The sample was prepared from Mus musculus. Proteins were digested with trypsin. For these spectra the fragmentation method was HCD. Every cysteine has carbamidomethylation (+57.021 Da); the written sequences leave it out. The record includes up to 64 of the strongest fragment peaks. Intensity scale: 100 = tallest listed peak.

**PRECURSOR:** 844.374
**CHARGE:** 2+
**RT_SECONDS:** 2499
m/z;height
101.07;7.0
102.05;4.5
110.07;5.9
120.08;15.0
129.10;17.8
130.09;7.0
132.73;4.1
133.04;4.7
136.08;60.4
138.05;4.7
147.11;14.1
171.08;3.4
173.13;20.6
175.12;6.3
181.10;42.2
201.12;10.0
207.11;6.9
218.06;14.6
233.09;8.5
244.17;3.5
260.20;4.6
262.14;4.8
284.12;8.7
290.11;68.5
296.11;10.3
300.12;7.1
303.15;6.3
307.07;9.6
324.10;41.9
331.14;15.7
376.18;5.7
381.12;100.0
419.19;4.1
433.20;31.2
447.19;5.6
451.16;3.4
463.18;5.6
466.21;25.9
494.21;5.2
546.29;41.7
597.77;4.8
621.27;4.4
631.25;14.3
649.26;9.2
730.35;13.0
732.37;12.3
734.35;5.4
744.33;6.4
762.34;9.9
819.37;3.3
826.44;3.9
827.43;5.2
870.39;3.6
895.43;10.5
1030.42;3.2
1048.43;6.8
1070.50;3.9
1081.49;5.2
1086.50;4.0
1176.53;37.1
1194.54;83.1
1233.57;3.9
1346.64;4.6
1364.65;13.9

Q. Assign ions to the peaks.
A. b3 (381.12), y10 (1194.54), immonium Y (136.08), b2 (324.10), y5 (546.29), y10-H2O (1176.53), y4 (433.20), a4 (466.21), y1-H2O (129.10), internal-CGL (331.14), internal-CG (218.06), y1 (147.11), y12 (1364.65), y6 (732.37), y7 (895.43), a2 (296.11), internal-P(ox)GEYWL (762.34), internal-P(ox)GEYW (649.26), internal-P(ox)GE (300.12), y1-NH3 (130.09), y3 (376.18), internal-P(ox)GEY (463.18), b4 (494.21), y9 (1081.49), y10++ (597.77), y2 (262.14), immonium C(cam) (133.04), y12-H2O (1346.64), immonium E (102.05), internal-P(ox)G (171.08)

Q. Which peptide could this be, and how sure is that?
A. YCGLP(ox)GEYWLGNDK [0.90]

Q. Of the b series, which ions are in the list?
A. b2, b3 and b4.

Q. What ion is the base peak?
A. m/z 381.12 = b3; the first 3 residues (YCG), charge 1+.

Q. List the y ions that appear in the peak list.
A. y1, y2, y3, y4, y5, y6, y7, y9, y10 and y12.

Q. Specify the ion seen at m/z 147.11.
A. Identity of m/z 147.11: y1 - the last residue (K), charge 1+.